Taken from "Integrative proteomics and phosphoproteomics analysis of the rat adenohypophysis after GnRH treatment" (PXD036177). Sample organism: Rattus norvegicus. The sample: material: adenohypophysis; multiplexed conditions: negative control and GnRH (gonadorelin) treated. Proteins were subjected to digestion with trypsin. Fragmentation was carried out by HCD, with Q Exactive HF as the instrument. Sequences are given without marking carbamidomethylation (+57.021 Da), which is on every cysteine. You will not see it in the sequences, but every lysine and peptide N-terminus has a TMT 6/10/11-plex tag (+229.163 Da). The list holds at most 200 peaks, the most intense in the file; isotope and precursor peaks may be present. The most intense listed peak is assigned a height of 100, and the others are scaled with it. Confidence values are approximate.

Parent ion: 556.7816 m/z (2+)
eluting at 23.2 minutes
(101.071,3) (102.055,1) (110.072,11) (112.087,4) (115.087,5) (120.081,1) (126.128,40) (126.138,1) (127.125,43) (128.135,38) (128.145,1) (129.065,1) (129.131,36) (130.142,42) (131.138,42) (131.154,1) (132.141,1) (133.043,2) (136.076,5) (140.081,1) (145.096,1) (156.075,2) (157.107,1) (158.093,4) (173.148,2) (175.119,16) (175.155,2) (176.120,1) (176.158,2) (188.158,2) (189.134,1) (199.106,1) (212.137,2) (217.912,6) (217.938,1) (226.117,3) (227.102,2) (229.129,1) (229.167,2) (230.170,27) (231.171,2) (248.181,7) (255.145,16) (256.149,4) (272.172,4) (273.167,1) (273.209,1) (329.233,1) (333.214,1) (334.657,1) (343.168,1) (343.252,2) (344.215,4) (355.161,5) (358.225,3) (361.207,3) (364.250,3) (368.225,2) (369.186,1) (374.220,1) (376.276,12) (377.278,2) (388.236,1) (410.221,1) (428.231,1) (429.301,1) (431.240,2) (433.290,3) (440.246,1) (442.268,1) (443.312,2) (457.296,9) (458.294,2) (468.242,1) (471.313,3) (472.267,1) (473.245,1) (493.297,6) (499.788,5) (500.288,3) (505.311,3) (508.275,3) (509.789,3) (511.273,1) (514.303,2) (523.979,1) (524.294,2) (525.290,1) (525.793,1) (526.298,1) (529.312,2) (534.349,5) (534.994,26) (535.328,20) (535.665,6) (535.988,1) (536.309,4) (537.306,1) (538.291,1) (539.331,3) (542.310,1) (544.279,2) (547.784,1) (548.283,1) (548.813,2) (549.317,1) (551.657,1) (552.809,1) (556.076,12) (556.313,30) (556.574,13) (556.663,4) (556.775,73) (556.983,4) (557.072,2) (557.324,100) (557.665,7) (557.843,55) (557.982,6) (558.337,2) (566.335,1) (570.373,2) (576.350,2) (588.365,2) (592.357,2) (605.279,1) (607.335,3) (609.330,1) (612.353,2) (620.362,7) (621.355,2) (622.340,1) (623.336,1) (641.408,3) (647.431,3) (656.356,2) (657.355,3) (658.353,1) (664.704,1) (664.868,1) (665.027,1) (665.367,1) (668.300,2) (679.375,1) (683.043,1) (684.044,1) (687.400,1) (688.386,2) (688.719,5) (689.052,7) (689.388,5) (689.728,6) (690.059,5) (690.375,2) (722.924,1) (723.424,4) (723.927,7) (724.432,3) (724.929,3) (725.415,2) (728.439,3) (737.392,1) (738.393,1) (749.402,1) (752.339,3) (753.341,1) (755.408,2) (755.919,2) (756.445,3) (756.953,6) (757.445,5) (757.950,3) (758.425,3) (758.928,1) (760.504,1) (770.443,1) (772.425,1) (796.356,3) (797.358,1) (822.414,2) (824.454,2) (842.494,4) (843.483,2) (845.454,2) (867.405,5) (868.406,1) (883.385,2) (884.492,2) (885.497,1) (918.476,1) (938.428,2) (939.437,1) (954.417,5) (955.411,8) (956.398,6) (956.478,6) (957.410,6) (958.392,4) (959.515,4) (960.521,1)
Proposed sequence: MFCQAAR
ID confidence: good
Modified residues: only the fixed ones | Formula: C44[13C]4H78N13[15N]O12S2 | Mass error: +1.5 ppm | Intensity explained: 34% | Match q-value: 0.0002 | Neutral mass: 1111.549 Da
Interpreted peaks:
175.119  y(1)
605.279  y(5)
752.339  y(6)
361.207  b(1)
508.275  b(2)
668.300  b(3)
796.356  b(4)
867.405  b(5)
938.428  b(6)
157.107  y(1)-H2O
158.093  y(1)-NH3
229.129  y(2)-NH3
333.214  a(1)
556.775  p 2+
101.071  imm Q
120.081  imm F
133.043  imm C(cam)
126.128  reporter ion
127.125  reporter ion
128.135  reporter ion
129.131  reporter ion
130.142  reporter ion
131.138  reporter ion
132.141  reporter ion isotope
753.341  y(6) isotope
797.358  b(4) isotope
868.406  b(5) isotope
939.437  b(6) isotope